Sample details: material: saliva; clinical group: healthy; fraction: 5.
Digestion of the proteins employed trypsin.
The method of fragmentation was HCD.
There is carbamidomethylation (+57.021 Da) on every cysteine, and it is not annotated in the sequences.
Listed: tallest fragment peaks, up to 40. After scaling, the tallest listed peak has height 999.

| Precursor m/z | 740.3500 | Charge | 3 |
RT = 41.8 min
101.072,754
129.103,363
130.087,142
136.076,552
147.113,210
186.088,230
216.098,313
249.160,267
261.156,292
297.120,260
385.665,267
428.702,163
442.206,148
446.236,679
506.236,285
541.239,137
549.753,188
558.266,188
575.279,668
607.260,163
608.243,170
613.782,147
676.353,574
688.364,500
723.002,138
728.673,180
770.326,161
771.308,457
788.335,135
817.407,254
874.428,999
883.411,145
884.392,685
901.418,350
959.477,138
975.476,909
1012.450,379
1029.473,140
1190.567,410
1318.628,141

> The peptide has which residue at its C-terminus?
Lysine (K)

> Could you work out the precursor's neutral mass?
Mass (neutral) 2218.028 Da, computed as (m/z − 1.00728) × 3.

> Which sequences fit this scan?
{"QGQSSHYIQSQTGEIQ[Deamidated]GQNK": "98%"}

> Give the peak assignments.
  101.072 a1
  129.103 y1-H2O
  130.087 y1-NH3
  136.076 imm. Y
  147.113 y1
  186.088 b2
  216.098 internal QS
  261.156 y2
  297.120 b3-NH3
  385.665 b7-H2O 2+
  442.206 b8-H2O 2+
  446.236 y4
  506.236 b9-H2O 2+
  549.753 b10-H2O 2+
  575.279 y5
  607.260 b6-H2O
  608.243 b6-NH3
  613.782 b11-H2O 2+
  688.364 y6
  770.326 b7-H2O
  771.308 b7-NH3
  788.335 b7
  817.407 y7
  874.428 y8
  883.411 b8-H2O
  884.392 b8-NH3
  901.418 b8
  975.476 y9
  1012.450 b9-NH3
  1029.473 b9
  1190.567 y11
  1318.628 y12